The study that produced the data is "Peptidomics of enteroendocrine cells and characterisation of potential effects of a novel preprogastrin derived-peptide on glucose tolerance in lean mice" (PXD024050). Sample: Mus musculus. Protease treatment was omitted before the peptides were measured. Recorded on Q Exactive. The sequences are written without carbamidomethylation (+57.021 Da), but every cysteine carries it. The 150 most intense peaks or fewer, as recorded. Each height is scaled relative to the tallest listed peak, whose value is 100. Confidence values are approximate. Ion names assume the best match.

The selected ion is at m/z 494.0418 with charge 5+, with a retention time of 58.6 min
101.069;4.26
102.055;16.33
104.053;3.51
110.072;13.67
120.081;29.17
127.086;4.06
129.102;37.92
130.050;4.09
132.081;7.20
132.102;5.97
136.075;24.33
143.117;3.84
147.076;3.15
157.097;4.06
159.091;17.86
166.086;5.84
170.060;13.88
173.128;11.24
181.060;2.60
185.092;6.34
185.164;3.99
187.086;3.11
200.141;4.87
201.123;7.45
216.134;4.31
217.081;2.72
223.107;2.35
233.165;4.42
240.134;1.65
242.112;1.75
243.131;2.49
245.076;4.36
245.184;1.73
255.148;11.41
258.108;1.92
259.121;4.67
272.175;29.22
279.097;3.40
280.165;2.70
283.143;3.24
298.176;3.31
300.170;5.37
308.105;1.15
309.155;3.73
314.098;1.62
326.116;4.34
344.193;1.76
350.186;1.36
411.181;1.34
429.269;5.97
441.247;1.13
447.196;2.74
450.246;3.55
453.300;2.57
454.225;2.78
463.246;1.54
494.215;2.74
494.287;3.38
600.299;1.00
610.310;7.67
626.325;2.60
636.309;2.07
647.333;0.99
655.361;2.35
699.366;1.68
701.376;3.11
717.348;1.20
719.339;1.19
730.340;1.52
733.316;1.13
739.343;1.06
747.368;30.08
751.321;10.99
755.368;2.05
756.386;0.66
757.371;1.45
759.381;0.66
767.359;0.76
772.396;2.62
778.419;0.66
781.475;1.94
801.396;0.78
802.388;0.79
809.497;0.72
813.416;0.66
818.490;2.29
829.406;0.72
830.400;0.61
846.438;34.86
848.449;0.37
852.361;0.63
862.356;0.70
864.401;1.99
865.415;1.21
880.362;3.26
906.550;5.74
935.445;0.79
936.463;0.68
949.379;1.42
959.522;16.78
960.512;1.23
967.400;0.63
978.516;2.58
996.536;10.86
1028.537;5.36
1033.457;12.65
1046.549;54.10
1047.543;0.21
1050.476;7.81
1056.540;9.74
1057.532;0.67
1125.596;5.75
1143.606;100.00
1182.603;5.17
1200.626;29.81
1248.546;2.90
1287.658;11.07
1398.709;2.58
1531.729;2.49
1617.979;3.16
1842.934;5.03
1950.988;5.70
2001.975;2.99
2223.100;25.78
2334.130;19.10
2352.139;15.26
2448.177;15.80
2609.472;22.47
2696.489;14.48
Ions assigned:
166.09: y1 +F
326.12: y2 +C
610.31: y4 +RK
747.37: y5 +H
846.44: y6 +V
959.52: y7 +I
1046.55: y8 +S
1143.61: y9 +P
1200.63: y10 +G
1287.66: y11 +S
1531.73: y13 +DE
300.17: b2 +WI
772.40: b6
1050.48: b8 +YD
308.11: y2-H2O
730.34: y5-NH3
829.41: y6-NH3
1028.54: y8-H2O
1125.60: y9-H2O
626.33: b5-NH3
755.37: b6-NH3
1033.46: b8-NH3
1248.55: b10-H2O
272.18: a2
157.10: int(PS-CO)
173.13: int(IS-CO)
185.09: int(PS)
201.12: int(IS)
216.13: int(SK)
217.08: int(ES)
242.11: int(SGP)
245.08: int(DE)
258.11: int(QE)
279.10: int(YD)
280.17: int(PSI-H2O)
298.18: int(PSI)
344.19: int(SKQ)
102.06: E immonium
110.07: H immonium
120.08: F immonium
136.08: Y immonium
159.09: W immonium
1047.54: y8 iso1
Best candidate: WISKQEYDESGPSIVHRKCF
Estimated probability: 99%
Modified residues: only the fixed ones
Formula: C110H164N30O33S
Calculated mass: 2465.1798 Da
Matched intensity: 58%
Bonds covered: 14 of 19
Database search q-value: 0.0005